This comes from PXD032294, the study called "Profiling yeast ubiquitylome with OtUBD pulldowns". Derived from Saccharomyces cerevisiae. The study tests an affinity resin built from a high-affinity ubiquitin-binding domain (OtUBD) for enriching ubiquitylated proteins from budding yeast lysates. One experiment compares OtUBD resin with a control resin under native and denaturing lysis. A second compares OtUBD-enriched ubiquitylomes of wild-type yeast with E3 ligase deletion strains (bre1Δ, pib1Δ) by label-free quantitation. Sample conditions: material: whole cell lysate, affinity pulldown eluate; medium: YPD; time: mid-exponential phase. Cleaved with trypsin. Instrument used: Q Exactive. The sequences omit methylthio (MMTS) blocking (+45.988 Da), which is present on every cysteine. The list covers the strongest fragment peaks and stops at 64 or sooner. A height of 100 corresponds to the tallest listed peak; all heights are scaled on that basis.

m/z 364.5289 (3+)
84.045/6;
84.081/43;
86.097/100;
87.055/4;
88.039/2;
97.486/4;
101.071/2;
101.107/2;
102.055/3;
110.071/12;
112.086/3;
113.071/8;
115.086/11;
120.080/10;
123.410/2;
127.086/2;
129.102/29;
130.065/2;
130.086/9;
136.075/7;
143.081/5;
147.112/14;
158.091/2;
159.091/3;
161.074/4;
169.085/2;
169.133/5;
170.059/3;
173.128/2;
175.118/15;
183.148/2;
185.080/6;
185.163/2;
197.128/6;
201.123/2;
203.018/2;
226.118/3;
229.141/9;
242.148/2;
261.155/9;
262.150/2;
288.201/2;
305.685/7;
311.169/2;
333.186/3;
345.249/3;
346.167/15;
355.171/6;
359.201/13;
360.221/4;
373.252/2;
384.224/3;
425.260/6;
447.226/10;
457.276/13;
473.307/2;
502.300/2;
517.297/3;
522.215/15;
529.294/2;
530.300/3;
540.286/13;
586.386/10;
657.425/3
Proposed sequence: KYDDLPVNK (99%)
Calculated monoisotopic mass: 1090.5659 Da
Explained intensity: 52%
Source protein: Probable serine/threonine-protein kinase HSL1 (HSL1, P34244)
Taxon: Saccharomyces cerevisiae
Residues the ladder does not order: K1-D4
Labelled peaks: immonium K-NH3 = 84.081 | immonium L/I = 86.097 | immonium N = 87.055 | immonium D = 88.039 | a1+ = 101.107 | y1-H2O+ = 129.102 | y1-NH3+ = 130.086 | immonium Y = 136.075 | y1+ = 147.112 | y4++ = 229.141 | y2+ = 261.155 | internal-PVN = 311.169 | y3+ = 360.221 | y4+ = 457.276 | b4+ = 522.215